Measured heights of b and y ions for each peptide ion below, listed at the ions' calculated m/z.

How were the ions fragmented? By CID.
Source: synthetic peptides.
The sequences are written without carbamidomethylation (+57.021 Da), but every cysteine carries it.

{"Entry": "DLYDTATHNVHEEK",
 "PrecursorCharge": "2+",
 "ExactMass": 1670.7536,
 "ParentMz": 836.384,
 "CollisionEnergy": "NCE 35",
 "peakList": {"276.155": [90, "y2"], "392.182": [40, "b3"], "405.198": [110, "y3"], "446.717": [30, "y7²⁺"], "497.241": [60, "y8²⁺"], "507.209": [60, "b4"], "516.225": [10, "b9²⁺"], "532.760": [20, "y9²⁺"], "542.257": [400, "y4"], "565.759": [20, "b10²⁺"], "583.283": [490, "y10²⁺"], "608.256": [100, "b5"], "634.289": [160, "b11²⁺"], "640.797": [220, "y11²⁺"], "641.325": [240, "y5"], "679.293": [100, "b6"], "698.810": [380, "b12²⁺"], "722.329": [580, "y12²⁺"], "755.368": [430, "y6"], "763.331": [1000, "b13²⁺"], "778.871": [660, "y13²⁺"], "780.341": [130, "b7"], "892.427": [550, "y7"], "917.400": [140, "b8"], "993.475": [710, "y8"], "1031.443": [240, "b9"], "1064.512": [440, "y9"], "1130.511": [640, "b10"], "1165.560": [350, "y10"], "1267.570": [390, "b11"], "1280.587": [240, "y11"], "1396.613": [410, "b12"], "1443.650": [70, "y12"], "1525.655": [80, "b13"]}}

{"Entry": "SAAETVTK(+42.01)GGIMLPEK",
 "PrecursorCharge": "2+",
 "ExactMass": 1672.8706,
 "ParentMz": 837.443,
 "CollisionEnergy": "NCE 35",
 "peakList": {"276.155": [20, "y2"], "359.156": [40, "b4"], "373.208": [1000, "y3"], "415.716": [30, "b8²⁺"], "422.733": [20, "y8²⁺"], "444.227": [50, "b9²⁺"], "460.204": [30, "b5"], "486.292": [530, "y4"], "507.786": [20, "y9²⁺"], "529.280": [30, "b11²⁺"], "558.310": [30, "y10²⁺"], "559.272": [130, "b6"], "594.800": [20, "b12²⁺"], "617.333": [300, "y5"], "651.342": [30, "b13²⁺"], "658.368": [20, "y12²⁺"], "660.320": [40, "b7"], "699.869": [120, "b14²⁺"], "722.889": [60, "y13²⁺"], "730.417": [60, "y6"], "758.408": [80, "y14²⁺"], "764.390": [50, "b15²⁺"], "787.438": [230, "y7"], "793.927": [210, "y15²⁺"], "830.425": [40, "b8"], "844.460": [390, "y8"], "887.447": [70, "b9"], "944.468": [60, "b10"], "1014.565": [140, "y9"], "1057.552": [270, "b11"], "1115.613": [470, "y10"], "1188.593": [500, "b12"], "1214.681": [110, "y11"], "1301.677": [1000, "b13"], "1315.729": [100, "y12"], "1398.730": [40, "b14"], "1527.772": [110, "b15"]}}

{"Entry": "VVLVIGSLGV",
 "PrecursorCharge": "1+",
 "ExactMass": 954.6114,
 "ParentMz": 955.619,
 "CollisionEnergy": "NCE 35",
 "peakList": {"312.228": [11, "b3"], "411.297": [43, "b4"], "524.381": [96, "b5"], "545.329": [138, "y6"], "581.402": [74, "b6"], "644.398": [64, "y7"], "668.434": [351, "b7"], "757.482": [32, "y8"], "781.518": [1000, "b8"], "838.540": [840, "b9"], "856.550": [128, "y9"]}}

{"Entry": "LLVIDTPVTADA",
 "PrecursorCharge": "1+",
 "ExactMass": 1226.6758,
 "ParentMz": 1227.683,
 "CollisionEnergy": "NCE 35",
 "peakList": {"439.328": [10, "b4"], "476.235": [20, "y5"], "554.355": [20, "b5"], "573.288": [740, "y6"], "655.403": [140, "b6"], "674.336": [200, "y7"], "752.455": [50, "b7"], "789.362": [120, "y8"], "851.524": [420, "b8"], "902.447": [150, "y9"], "952.571": [320, "b9"], "1001.515": [90, "y10"], "1023.608": [1000, "b10"], "1114.599": [180, "y11"], "1138.635": [880, "b11"]}}

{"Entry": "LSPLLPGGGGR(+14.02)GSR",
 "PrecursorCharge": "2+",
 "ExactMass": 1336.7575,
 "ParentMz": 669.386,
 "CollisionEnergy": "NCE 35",
 "peakList": {"298.176": [110, "b3"], "319.172": [20, "y3"], "359.191": [10, "y8²⁺"], "407.718": [230, "y9²⁺"], "411.260": [170, "b4"], "464.260": [100, "y10²⁺"], "489.289": [40, "y4"], "520.802": [20, "y11²⁺"], "524.344": [140, "b5"], "538.814": [30, "b12²⁺"], "546.311": [30, "y5"], "569.328": [870, "y12²⁺"], "582.330": [30, "b13²⁺"], "603.332": [80, "y6"], "612.844": [210, "y13²⁺"], "621.397": [30, "b6"], "660.354": [1000, "y7"], "717.375": [50, "y8"], "814.428": [760, "y9"], "849.483": [10, "b10"], "927.512": [70, "y10"], "1019.600": [40, "b11"], "1040.596": [20, "y11"], "1137.649": [30, "y12"], "1163.653": [20, "b13"]}}

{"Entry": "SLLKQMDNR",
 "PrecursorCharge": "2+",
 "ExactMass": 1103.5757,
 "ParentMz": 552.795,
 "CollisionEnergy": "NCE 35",
 "peakList": {"175.119": [40, "y1"], "201.123": [120, "b2"], "268.118": [20, "y4²⁺"], "289.162": [910, "y2"], "314.207": [60, "b3"], "396.195": [160, "y6²⁺"], "404.189": [50, "y3"], "408.718": [10, "b7²⁺"], "442.302": [50, "b4"], "452.737": [330, "y7²⁺"], "465.739": [30, "b8²⁺"], "509.279": [100, "y8²⁺"], "535.229": [380, "y4"], "570.361": [90, "b5"], "663.288": [530, "y5"], "701.401": [40, "b6"], "791.383": [240, "y6"], "816.428": [1000, "b7"], "904.467": [90, "y7"], "930.471": [20, "b8"]}}

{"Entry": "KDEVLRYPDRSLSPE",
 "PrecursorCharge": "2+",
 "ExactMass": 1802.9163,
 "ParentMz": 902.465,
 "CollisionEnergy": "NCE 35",
 "peakList": {"558.788": [10, "b9²⁺"], "636.838": [40, "b10²⁺"], "666.849": [20, "y11²⁺"], "680.354": [10, "b11²⁺"], "688.362": [310, "y6"], "716.383": [190, "y12²⁺"], "736.896": [20, "b12²⁺"], "741.425": [50, "b6"], "780.904": [1000, "y13²⁺"], "828.939": [80, "b14²⁺"], "838.418": [190, "y14²⁺"], "1063.505": [80, "y9"], "1116.568": [280, "b9"]}}